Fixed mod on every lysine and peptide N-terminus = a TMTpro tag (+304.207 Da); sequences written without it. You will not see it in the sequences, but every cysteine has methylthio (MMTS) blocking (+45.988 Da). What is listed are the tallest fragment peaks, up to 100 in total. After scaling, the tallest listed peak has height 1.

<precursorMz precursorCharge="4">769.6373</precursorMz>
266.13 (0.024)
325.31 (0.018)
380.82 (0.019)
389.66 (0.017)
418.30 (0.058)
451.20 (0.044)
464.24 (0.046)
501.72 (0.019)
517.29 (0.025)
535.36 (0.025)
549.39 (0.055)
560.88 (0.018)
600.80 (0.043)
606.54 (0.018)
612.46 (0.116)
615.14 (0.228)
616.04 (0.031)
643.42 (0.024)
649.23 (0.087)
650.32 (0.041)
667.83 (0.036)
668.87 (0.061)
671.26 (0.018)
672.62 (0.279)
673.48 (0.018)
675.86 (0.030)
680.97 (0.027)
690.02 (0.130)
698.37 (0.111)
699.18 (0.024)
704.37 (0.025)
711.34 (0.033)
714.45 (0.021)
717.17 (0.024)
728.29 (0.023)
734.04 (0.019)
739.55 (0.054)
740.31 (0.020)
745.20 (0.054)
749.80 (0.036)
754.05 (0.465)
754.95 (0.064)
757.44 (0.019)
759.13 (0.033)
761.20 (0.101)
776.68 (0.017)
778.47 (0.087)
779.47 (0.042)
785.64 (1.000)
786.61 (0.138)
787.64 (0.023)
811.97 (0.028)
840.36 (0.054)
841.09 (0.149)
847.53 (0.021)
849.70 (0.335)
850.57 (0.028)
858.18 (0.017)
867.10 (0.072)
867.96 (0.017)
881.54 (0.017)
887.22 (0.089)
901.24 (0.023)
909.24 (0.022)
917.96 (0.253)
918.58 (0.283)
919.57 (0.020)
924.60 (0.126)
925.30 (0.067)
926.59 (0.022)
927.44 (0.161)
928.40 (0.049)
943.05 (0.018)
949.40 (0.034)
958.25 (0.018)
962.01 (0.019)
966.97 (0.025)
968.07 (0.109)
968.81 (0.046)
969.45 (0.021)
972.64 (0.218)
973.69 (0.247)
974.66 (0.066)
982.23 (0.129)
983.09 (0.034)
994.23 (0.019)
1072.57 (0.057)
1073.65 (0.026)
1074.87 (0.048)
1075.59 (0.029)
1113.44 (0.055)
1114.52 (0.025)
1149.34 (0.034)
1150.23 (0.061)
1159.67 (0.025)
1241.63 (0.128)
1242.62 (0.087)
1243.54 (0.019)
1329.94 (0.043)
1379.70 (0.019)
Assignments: 643.42: y5, 714.45: y6 +A, 1072.57: y9 +PNF, 615.14: y10 2+ +R, 672.62: y11 2+ +D, 785.64: y13 2+ +PE, 849.70: y14 2+ +Q, 917.96: y15 2+ +H, 612.46: y15 3+, 982.23: y16 2+ +Q, 418.30: b1 +I, 549.39: b2 +M, 778.47: b4 +TQ, 927.44: b5 +C, 1113.44: b6 +W, 1241.63: b7 +Q, 690.02: b8 2+ +H, 754.05: b9 2+ +Q, 867.10: b11 2+ +PE, 924.60: b12 2+ +D, 968.07: b21 3+, 649.23: y16-H2O 3+, 887.22: b19 3+ or y21 3+, 779.47: b4 isotope, 928.40: b5 isotope, 1073.65: y9 isotope, 1114.52: b6 isotope, 1242.62: b7 isotope
Assignment: IMTQCWQHQPEDRPNFAIILER (near certain, 99%)
Molecular formula: C129[13C]7H212N36[15N]2O37S3; Calculated mass: 3074.5213 Da; Mass error: -0.4 ppm; Intensity explained: 57%; Bond coverage: 14 of 21; From protein: ALK tyrosine kinase receptor (ALK, Q9UM73); Protein's organism: Homo sapiens; Neutral mass: 3074.520 Da

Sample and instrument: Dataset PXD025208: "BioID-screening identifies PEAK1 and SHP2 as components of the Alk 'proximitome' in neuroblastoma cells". Source species: Homo sapiens. Recorded for this sample: strain: neuroblastoma cell line expressing inducible ALK-BirA*; material: cells; extract: streptavidin pull-down of biotinylated proteins. Peptides were produced with trypsin as the protease. How were the spectra acquired? On Orbitrap Fusion Lumos, using CID. MS2 resolution: low (0.5 m/z tolerance).